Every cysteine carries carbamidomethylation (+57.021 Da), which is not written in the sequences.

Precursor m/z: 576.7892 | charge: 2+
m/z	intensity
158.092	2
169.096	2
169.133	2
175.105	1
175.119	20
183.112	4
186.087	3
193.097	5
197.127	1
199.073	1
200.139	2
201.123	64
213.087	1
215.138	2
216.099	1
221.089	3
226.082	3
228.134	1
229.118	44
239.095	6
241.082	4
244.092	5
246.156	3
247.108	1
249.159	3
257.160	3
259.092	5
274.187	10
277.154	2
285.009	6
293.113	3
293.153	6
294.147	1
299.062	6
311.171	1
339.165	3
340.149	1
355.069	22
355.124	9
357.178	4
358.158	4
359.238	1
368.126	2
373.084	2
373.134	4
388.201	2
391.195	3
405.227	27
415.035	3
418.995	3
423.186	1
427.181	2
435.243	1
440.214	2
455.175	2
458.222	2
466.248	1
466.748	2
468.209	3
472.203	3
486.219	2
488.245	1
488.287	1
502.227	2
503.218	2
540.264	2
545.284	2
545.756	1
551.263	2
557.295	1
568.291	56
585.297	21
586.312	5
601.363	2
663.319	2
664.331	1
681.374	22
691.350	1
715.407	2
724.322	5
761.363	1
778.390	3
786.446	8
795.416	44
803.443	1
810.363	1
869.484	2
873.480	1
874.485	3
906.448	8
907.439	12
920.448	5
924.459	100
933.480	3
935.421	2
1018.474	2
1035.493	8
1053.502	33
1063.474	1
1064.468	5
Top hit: VEENLYMVR
Confidence: 99%
Chemical formula: C50H81N13O16S; Calculated mass: 1151.5645 Da; Mass error: -0.6 ppm; Bond coverage: 8 of 8; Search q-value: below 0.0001; Protein match: Beta lactamase (cphA2, O67103); Location: 28-36; Observed mass: 1151.564 Da; Residues the ladder does not order: none
Annotation: y7 at 924.459 | a2 at 201.123 | y4 at 568.291 | y6 at 795.416 | b2 at 229.118 | y8 at 1053.502 | y3 at 405.227 | y5 at 681.374 | y1 at 175.119 | y7-NH3 at 907.439 | y2 at 274.187 | int. EEN-H2O at 355.124 | y7-H2O at 906.448 | y8-H2O at 1035.493 | int. EN at 244.092 | int. EE at 259.092 | b3 at 358.158 | int. EE-H2O at 241.082 | int. ENL at 357.178 | int. EEN at 373.134 | y6-NH3 at 778.390 | y2-NH3 at 257.160 | int. LY-CO at 249.159 | b4 at 472.203 | int. EN-H2O at 226.082 | int. NLY at 391.195 | int. ENL-H2O at 339.165 | int. EENL at 486.219 | y4-NH3 at 551.263 | y3-NH3 at 388.201 | int. LY at 277.154 | int. NL-CO at 200.139 | b4-NH3 at 455.175 | y1-NH3 at 158.092 | int. NL at 228.134 | int. EN-CO at 216.099 | b3-H2O at 340.149

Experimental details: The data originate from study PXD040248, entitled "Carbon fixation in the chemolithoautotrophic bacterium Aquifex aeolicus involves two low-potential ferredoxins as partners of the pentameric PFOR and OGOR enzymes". Source organism: Aquifex aeolicus. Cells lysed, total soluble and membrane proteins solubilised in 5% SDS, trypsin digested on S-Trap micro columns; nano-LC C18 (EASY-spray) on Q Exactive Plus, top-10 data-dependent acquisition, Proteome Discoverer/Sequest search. Experimental condition: strain: VF5; material: cells; medium: SME mineral medium with thiosulfate under H2/CO2; time: late exponential phase; extract: total protein extract (5% SDS), S-Trap digestion. Proteins were cut into peptides with trypsin. Method used for fragmentation: HCD.